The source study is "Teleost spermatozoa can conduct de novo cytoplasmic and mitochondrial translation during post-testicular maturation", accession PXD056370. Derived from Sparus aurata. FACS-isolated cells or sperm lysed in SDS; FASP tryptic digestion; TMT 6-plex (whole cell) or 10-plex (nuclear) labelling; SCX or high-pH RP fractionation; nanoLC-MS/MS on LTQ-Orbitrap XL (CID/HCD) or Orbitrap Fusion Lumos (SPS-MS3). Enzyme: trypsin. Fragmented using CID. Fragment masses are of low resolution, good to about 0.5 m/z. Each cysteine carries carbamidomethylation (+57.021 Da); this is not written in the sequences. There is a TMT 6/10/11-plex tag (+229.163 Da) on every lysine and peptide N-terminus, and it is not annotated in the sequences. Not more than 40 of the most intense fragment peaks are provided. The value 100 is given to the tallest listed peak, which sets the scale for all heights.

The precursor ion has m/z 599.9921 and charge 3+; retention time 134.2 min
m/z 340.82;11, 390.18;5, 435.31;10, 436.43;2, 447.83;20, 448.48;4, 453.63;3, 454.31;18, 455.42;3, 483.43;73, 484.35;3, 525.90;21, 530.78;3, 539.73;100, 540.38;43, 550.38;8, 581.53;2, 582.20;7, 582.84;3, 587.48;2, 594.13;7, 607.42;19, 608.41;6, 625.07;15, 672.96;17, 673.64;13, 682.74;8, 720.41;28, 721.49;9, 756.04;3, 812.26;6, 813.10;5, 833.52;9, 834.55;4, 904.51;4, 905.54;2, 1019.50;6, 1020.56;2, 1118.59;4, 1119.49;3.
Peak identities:
* 340.82 = b4^2
* 390.18 = b5^2
* 435.31 = y3
* 436.43 = y3+i
* 447.83 = b6^2
* 454.31 = b2
* 455.42 = b2+i
* 483.43 = b7^2
* 530.78 = b8-H2O^2
* 539.73 = b8^2
* 550.38 = y4
* 587.48 = b9-H2O^2
* 594.13 = parent-H2O^3
* 607.42 = y5
* 608.41 = y5+i
* 625.07 = b10^2
* 672.96 = y12^2
* 720.41 = y6
* 721.49 = y6+i
* 756.04 = b12^2
* 833.52 = y7
* 834.55 = y7+i
* 904.51 = y8
* 905.54 = y8+i
* 1019.50 = y9
* 1020.56 = y9+i
* 1118.59 = y10
* 1119.49 = y10+i
Matches:
* SHPEVDALIGDFLR (confidence 99%)
Chemical formula: C78[13C]4H129N20[15N]O24; Monoisotopic mass: 1796.9624 Da; Mass error: -4.4 ppm; Intensity explained: 77%; Bond coverage: 10 of 13; Protein: RIIa domain-containing protein (riiad1, A0A671X017); Taxon: Sparus aurata; Neutral mass: 1796.954 Da; Order not shown by the fragments: S1-H2, P3-E4, L13-R14